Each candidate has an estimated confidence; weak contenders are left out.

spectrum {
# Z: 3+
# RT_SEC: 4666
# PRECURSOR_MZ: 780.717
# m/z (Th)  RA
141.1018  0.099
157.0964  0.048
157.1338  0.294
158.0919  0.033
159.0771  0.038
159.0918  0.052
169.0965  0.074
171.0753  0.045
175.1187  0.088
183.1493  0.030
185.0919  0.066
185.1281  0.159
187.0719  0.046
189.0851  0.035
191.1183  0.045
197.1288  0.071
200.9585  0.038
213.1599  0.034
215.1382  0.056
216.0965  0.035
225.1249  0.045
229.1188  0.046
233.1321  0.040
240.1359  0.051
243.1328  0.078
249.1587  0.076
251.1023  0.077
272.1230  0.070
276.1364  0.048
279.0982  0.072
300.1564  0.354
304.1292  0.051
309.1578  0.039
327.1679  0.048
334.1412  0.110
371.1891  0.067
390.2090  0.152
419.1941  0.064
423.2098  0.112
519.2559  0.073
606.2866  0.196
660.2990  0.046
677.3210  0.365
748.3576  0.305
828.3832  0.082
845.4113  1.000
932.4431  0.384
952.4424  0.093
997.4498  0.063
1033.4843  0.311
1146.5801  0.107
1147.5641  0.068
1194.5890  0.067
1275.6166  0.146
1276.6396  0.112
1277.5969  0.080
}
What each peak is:
y1 175.1187
y3 390.2090
y4 519.2559
y5 606.2866
y6 677.3210
y7 748.3576
y8 845.4113
y8^2 423.2098
y9 932.4431
y10 1033.4843
y11 1146.5801
y12 1275.6166
b2 185.1281
b3 300.1564
b4 371.1891
b9 952.4424
y1-NH3 158.0919
y6-NH3 660.2990
y8-NH3 828.3832
a2 157.1338
internal PA-CO 141.1018
internal GV 157.0964
internal AS 159.0771
internal PA 169.0965
internal TS-H2O 171.0753
internal SP 185.0919
internal DA 187.0719
internal TS 189.0851
internal LT-H2O 197.1288
internal LT 215.1382
internal QS 216.0965
internal IE-H2O 225.1249
internal LD 229.1188
internal PAA 240.1359
internal IE 243.1328
internal DY-CO 251.1023
internal GVD 272.1230
internal AFG 276.1364
internal DY 279.0982
internal SPAA 327.1679
internal DAF 334.1412
internal FGVD 419.1941
Candidates:
  ALDAFGVDYIELTSPAASEQSR, very high, 99%
Mods: none; Calculated mass: 2339.1281 Da; Matched intensity: 88%; Source protein: homocitrate synthase (MMYC01_204791, A0A175W3F7); Position in protein: 67-88; Observed mass: 2339.129 Da

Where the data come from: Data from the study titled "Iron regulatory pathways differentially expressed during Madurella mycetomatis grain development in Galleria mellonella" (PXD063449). Organism of origin: Madurella mycetomatis. Conditions of this sample: strain: MM55; material: mycelia; treatment: iron limitation; time: 7 days; medium: iron-deplete yeast nitrogen base with glucose and glutamine, pH 6.5; extract: SDS lysate, FASP tryptic digest. Digestion of the proteins employed trypsin. The spectra come from Q Exactive, and fragmentation was by HCD.